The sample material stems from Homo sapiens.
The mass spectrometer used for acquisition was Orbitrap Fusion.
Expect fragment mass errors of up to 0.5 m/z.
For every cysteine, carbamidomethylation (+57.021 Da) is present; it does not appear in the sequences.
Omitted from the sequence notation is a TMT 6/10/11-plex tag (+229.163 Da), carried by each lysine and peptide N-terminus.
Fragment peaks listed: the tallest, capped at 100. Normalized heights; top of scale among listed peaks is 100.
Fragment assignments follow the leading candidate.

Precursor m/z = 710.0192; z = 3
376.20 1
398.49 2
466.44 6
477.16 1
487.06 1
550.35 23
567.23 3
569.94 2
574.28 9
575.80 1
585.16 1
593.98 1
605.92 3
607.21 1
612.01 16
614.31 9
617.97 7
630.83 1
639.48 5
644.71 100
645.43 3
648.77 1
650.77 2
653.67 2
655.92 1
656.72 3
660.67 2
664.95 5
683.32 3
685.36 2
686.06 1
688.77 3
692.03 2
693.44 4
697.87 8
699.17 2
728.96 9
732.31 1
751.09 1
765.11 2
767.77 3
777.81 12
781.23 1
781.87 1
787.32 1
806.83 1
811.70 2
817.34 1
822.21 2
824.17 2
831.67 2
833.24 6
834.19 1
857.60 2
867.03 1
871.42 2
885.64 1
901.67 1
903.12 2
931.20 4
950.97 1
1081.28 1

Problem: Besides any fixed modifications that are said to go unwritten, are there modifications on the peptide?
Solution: Yes. To be listed: phosphorylation on S1, phosphorylation on S4 and phosphorylation on S5.

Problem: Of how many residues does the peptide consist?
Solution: 12 residues.

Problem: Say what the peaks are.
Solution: 574.28 = y3, 614.31 = y7^2+, 697.87 = y8^2+, 567.23 = b3, 688.77 = y8-H2O^2+, 767.77 = y10-H3PO4^2+, 931.20 = b6-H3PO4, 728.96 = b9-H3PO4^2+, 550.35 = y6^2+ or b8-H3PO4^2+, 777.81 = b9^2+ or b10-H3PO4^2+

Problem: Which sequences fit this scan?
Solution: S(+79.97)VAS(+79.97)S(+79.97)QPAKPTK (confidence 0.99)

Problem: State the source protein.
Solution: Tight junction protein 1 (TJP1, Q07157), residues 175 to 186.

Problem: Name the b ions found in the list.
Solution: b3.

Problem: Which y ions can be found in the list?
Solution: y3, y7 and y8.

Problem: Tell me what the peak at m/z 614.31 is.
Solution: The identity of the m/z 614.31 peak is y7^2+: the last 7 residues (QPAKPTK), charge 2+.